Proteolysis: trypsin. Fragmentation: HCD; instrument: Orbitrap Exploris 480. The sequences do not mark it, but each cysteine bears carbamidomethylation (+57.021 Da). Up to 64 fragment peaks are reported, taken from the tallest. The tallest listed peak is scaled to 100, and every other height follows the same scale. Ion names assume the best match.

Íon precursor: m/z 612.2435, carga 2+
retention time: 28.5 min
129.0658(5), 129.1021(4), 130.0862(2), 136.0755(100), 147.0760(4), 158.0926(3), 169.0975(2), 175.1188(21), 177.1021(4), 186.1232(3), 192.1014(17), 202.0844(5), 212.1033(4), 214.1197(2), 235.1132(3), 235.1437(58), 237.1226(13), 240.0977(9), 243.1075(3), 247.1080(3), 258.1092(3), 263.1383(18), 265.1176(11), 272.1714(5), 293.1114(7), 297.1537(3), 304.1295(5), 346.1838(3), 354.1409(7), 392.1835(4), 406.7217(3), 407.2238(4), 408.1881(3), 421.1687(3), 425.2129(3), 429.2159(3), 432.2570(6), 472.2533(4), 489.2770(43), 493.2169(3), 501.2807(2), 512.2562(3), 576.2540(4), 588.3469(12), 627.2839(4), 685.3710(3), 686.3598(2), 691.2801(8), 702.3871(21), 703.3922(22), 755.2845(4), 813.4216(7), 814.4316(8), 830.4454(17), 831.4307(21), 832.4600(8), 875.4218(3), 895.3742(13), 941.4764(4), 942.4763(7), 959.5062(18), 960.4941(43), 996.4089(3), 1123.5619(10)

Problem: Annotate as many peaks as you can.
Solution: 136.08 imm Y, 158.09 y1-NH3, 175.12 y1, 237.12 a2, 247.11 b2-H2O, 265.12 b2, 304.13 b3-H2O, 346.18 y3, 421.17 internal TGFD, 493.22 y4, 576.25 y5-CH4SO, 691.28 y6-CH4SO, 755.28 y6, 895.37 y8-CH4SO

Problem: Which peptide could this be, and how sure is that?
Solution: YTGFDM[Oxidation]M[Oxidation]GNR (confidence 0.99)
Another precursor seems to contribute: VYEQNVGGTVR (2+, m/z 611.31): 263.14 b2, 392.18 b3, 432.26 y4, 489.28 y5, 588.35 y6, 702.39 y7, 830.45 y8